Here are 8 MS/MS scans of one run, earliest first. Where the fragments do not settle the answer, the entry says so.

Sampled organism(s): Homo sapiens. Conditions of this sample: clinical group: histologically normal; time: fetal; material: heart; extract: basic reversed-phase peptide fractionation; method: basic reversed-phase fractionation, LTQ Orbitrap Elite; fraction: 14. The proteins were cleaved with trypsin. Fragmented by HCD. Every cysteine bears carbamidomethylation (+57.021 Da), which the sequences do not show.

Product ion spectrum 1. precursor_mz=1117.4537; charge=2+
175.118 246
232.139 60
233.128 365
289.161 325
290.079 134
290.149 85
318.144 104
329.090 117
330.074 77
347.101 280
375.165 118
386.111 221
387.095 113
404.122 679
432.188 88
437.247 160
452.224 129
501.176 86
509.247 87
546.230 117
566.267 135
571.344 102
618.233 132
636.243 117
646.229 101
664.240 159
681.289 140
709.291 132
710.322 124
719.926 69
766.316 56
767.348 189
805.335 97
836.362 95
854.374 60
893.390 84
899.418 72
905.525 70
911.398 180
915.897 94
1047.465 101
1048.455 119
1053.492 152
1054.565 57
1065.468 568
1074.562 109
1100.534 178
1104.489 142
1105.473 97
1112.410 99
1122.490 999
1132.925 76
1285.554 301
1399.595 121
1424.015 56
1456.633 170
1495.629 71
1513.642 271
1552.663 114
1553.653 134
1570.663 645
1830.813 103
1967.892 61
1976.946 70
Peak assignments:
- 175.118: y1
- 232.139: y2
- 289.161: y3
- 452.224: y4
- 509.247: y5
- 566.267: y6
- 710.322: y8
- 767.348: y9
- 854.374: y10
- 911.398: y11
- 1065.468: y13
- 1122.490: y14
- 1285.554: y15
- 1399.595: y16
- 1456.633: y17
- 1513.642: y18
- 1570.663: y19
- 915.897: y21^2+
- 290.079: b2
- 347.101: b3
- 404.122: b4
- 501.176: b5
- 664.240: b6
- 1112.410: b11
- 836.362: y10-18
- 893.390: y11-18
- 1047.465: y13-18
- 1104.489: y14-18
- 1105.473: y14-17
- 1495.629: y18-18
- 1552.663: y19-18
- 329.090: b3-18
- 330.074: b3-17
- 386.111: b4-18
- 387.095: b4-17
- 646.229: b6-18
- 636.243: a6
- 318.144: int. GPY
- 375.165: int. GGPY
- 432.188: int. NYGP
- 546.230: int. PYGGGN
Potential peptides: {"[+43.0058]-N[+0.9840]MGGPYGGGNYGPGGSGGSGGYGGR": "99%"}

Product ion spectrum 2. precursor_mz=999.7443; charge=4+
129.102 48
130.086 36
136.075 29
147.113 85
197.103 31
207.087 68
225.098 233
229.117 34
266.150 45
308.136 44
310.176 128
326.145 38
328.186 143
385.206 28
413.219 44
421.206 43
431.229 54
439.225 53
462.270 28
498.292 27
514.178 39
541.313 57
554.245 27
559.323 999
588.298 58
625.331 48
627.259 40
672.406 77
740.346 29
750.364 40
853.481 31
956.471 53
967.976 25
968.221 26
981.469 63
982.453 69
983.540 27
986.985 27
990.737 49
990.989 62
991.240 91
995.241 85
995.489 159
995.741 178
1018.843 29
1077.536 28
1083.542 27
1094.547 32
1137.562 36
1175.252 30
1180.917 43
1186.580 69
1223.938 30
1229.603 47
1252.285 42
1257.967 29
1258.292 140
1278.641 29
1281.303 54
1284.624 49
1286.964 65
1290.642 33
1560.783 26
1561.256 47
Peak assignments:
- 147.113: y1
- 310.176: y2
- 554.245: y4
- 750.364: y6
- 625.331: y10^2+
- 1018.843: y25^3+
- 1094.547: y27^3+
- 1137.562: y28^3+
- 1257.967: y31^3+
- 1286.964: y32^3+
- 225.098: b2
- 326.145: b3
- 439.225: b4
- 1186.580: b30^3+
- 1229.603: b31^3+
- 129.102: y1-18
- 130.086: y1-17
- 421.206: y3-18
- 431.229: y7-17^2+
- 207.087: b2-18
- 308.136: b3-18
- 197.103: a2
- 995.241: parent-18^4+
- 995.489: parent-17^4+
- 136.075: imm(Y)
- 995.741: parent-17^4+ 13C
Potential peptides: {"HSTIFENLANKADRDQYELLCLDNTRKPVDEYK": "90%"}

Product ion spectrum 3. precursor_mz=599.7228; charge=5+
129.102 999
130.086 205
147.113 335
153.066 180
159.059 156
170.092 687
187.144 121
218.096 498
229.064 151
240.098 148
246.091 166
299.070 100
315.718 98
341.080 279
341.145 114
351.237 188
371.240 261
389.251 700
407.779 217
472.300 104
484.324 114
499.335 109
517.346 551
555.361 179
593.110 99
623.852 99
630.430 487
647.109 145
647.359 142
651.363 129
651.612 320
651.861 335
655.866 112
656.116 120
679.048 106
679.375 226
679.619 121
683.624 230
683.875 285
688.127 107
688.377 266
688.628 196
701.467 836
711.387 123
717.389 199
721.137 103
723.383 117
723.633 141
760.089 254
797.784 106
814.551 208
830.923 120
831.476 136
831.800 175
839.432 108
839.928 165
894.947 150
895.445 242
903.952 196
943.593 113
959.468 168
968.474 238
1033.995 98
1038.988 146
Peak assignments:
- 147.113: y1
- 389.251: y4
- 517.346: y5
- 630.430: y6
- 315.718: y6^2+
- 701.467: y7
- 351.237: y7^2+
- 814.551: y8
- 407.779: y8^2+
- 943.593: y9
- 472.300: y9^2+
- 679.048: y18^3+
- 717.389: y19^3+
- 760.089: y20^3+
- 797.784: y21^3+
- 246.091: b2
- 129.102: y1-18
- 130.086: y1-17
- 371.240: y4-18
- 229.064: b2-17
- 218.096: a2
Potential peptides: {"NMEQTIKDLQHRLDEAEQ[+0.9840]IALKGGKK": "85%", "NMEQTIKDLQHRLDEAEQIALKGGKK as its M+1 isotope": "10%"}
Deamidation and a 13C precursor both add about 1 Da.

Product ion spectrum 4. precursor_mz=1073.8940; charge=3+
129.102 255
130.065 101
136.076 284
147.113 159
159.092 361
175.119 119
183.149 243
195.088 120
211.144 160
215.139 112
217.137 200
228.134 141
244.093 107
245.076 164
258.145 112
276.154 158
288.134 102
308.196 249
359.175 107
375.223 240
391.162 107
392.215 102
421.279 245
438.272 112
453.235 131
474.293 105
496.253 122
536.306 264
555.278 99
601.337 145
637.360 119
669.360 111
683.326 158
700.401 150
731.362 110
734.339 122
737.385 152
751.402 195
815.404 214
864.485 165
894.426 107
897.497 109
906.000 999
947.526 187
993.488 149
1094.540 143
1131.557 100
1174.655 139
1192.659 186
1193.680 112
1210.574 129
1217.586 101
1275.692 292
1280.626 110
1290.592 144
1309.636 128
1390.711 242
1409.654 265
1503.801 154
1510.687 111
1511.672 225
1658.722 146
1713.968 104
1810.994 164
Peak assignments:
- 147.113: y1
- 276.154: y2
- 375.223: y3
- 474.293: y4
- 637.360: y5
- 751.402: y6
- 864.485: y7
- 1275.692: y12
- 1390.711: y13
- 1503.801: y14
- 1713.968: y16
- 1810.994: y17
- 906.000: y17^2+
- 731.362: b7
- 894.426: b8
- 993.488: b9
- 1094.540: b10
- 1280.626: b11
- 1409.654: b12
- 129.102: y1-18
- 258.145: y2-18
- 601.337: y11-17^2+
- 897.497: y17-17^2+
- 555.278: b5-18
- 215.139: a2
- 183.149: int. PI-28
- 211.144: int. PI
- 228.134: int. IN
- 288.134: int. TW
- 308.196: int. PPI
- 421.279: int. PPII
- 438.272: int. PIIN
- 536.306: int. PPIID
- 700.401: int. PIINYV
- 136.076: imm(Y)
- 159.092: imm(W)
Potential peptides: {"EISKDSAYVTWEPPIIDGGSPIINYVVQ[+0.9840]K": "99%"}

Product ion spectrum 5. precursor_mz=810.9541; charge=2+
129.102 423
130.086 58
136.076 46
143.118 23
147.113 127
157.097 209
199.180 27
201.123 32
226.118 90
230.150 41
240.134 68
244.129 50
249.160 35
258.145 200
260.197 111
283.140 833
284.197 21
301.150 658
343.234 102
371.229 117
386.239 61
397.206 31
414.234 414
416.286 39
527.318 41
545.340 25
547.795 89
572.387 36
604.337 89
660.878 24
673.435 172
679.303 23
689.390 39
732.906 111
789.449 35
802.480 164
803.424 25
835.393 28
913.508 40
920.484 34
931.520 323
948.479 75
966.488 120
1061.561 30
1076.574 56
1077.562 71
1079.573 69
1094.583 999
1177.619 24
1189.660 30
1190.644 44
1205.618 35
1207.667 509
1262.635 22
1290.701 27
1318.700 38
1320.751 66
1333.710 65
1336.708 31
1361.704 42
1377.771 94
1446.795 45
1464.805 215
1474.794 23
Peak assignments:
- 147.113: y1
- 260.197: y2
- 416.286: y4
- 572.387: y5
- 673.435: y6
- 802.480: y7
- 931.520: y8
- 1094.583: y9
- 547.795: y9^2+
- 1207.667: y10
- 604.337: y10^2+
- 1320.751: y11
- 660.878: y11^2+
- 1377.771: y12
- 689.390: y12^2+
- 1464.805: y13
- 732.906: y13^2+
- 157.097: b1
- 244.129: b2
- 301.150: b3
- 414.234: b4
- 527.318: b5
- 1205.618: b10
- 1262.635: b11
- 1361.704: b12
- 1474.794: b13
- 130.086: y1-17
- 913.508: y8-18
- 1076.574: y9-18
- 1077.562: y9-17
- 1189.660: y10-18
- 1190.644: y10-17
- 1446.795: y13-18
- 226.118: b2-18
- 283.140: b3-18
- 129.102: a1
- 386.239: a4
- 1177.619: a10
- 1333.710: a12
- 240.134: int. SGL-18
- 258.145: int. SGL
- 284.197: int. GLI
- 371.229: int. SGLI
- 136.076: imm(Y)
Potential peptides: {"[+43.0058]-ISGLIYEETRGVLK": "99%"}

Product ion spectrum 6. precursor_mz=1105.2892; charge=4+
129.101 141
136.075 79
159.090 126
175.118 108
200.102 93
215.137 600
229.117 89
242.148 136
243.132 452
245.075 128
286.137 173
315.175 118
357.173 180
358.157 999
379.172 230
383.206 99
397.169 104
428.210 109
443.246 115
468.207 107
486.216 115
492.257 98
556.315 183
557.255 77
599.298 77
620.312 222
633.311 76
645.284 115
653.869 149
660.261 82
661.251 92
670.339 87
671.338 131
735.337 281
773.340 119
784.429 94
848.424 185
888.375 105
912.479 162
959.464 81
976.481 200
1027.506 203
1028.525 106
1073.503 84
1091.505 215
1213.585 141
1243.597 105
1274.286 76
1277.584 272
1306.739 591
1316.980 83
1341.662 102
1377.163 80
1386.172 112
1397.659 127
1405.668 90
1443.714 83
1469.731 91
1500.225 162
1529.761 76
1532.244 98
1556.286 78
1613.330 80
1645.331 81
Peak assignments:
- 175.118: y1
- 379.172: y3
- 492.257: y4
- 620.312: y5
- 735.337: y6
- 848.424: y7
- 976.481: y8
- 1091.505: y9
- 1277.584: y10
- 243.132: b2
- 358.157: b3
- 599.298: b6
- 670.339: b7
- 1469.731: b14
- 315.175: y3-64
- 556.315: y5-64
- 671.338: y6-64
- 784.429: y7-64
- 912.479: y8-64
- 959.464: y8-17
- 1027.506: y9-64
- 1073.503: y9-18
- 1213.585: y10-64
- 215.137: a2
- 200.102: int. AQ
- 229.117: int. DL
- 242.148: int. QL
- 245.075: int. ED
- 286.137: int. DLG
- 357.173: int. DQL
- 136.075: imm(Y)
- 159.090: imm(W)
Potential peptides: {"IEDLGAAMEEALILDNKYTEHSTVGLAQQWDQLDQLGM[+15.9949]R": "90%"}

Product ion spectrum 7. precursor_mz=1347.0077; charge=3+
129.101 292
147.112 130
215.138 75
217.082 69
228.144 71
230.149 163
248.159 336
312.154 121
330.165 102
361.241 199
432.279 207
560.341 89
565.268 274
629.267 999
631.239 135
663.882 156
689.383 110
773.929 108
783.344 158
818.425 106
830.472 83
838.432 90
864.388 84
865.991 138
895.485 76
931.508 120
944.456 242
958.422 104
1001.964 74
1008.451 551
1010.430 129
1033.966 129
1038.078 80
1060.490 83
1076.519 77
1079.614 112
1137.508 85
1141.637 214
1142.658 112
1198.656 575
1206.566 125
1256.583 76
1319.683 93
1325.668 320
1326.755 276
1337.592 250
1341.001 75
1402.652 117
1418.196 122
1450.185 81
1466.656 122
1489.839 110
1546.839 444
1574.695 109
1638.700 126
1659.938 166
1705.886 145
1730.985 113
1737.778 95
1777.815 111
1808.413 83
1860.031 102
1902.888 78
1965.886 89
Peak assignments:
- 147.112: y1
- 248.159: y2
- 361.241: y3
- 432.279: y4
- 560.341: y5
- 689.383: y6
- 818.425: y7
- 931.508: y8
- 1141.637: y10
- 1198.656: y11
- 1326.755: y12
- 663.882: y12^2+
- 1489.839: y13
- 1546.839: y14
- 773.929: y14^2+
- 1659.938: y15
- 830.472: y15^2+
- 1730.985: y16
- 865.991: y16^2+
- 1860.031: y17
- 1705.886: y32^2+
- 629.267: b5
- 783.344: b7
- 1008.451: b9
- 1206.566: b11
- 1337.592: b12
- 1466.656: b13
- 1638.700: b15
- 1737.778: b16
- 1965.886: b18
- 1033.966: b19^2+
- 129.101: y1-18
- 230.149: y2-18
- 944.456: b9-64
- 1574.695: b15-64
- 1325.668: parent-64^3+
- 1341.001: parent-18^3+
- 215.138: int. TL
- 217.082: int. DT
- 312.154: int. LDT-18
- 330.165: int. LDT
- 631.239: int. PTMEGD
Potential peptides: {"[+42.0106]-M[+15.9949]RGPEPGPQPTMEGDVLDTLEALGYKGPLLEEQALTK": "99%"}

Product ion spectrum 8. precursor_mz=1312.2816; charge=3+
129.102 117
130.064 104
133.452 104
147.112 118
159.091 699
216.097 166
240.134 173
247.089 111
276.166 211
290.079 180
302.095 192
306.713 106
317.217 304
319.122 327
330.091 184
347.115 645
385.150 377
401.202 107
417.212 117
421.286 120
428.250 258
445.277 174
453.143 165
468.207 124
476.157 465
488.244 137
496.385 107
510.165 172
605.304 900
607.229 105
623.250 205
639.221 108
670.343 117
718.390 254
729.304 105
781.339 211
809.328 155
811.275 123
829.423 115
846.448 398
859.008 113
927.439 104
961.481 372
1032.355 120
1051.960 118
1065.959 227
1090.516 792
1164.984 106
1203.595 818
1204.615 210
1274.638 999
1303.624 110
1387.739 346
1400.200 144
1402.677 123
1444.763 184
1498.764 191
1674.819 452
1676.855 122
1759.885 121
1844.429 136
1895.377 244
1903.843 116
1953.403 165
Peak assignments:
- 147.112: y1
- 317.217: y3
- 445.277: y4
- 605.304: y5
- 718.390: y6
- 846.448: y7
- 961.481: y8
- 1090.516: y9
- 1203.595: y10
- 1274.638: y11
- 1387.739: y12
- 1674.819: y15
- 347.115: b2
- 476.157: b3
- 639.221: b4
- 809.328: b6
- 129.102: y1-18
- 428.250: y4-17
- 829.423: y7-17
- 1498.764: y13-18
- 319.122: a2
- 216.097: int. NT
- 290.079: int. CE
- 401.202: int. LGTE
- 453.143: int. CEY
- 510.165: int. CEYG
- 159.091: imm(W)
Potential peptides: {"WCEYGLTFTEKWNTDN[+0.9840]TLGTEIAIEDQICQGLK": "40%", "WCEYGLTFTEKWNTDNTLGTEIAIEDQICQGLK as its M+1 isotope": "30%", "WCEYGLTFTEKWN[+0.9840]TDNTLGTEIAIEDQICQGLK": "25%"}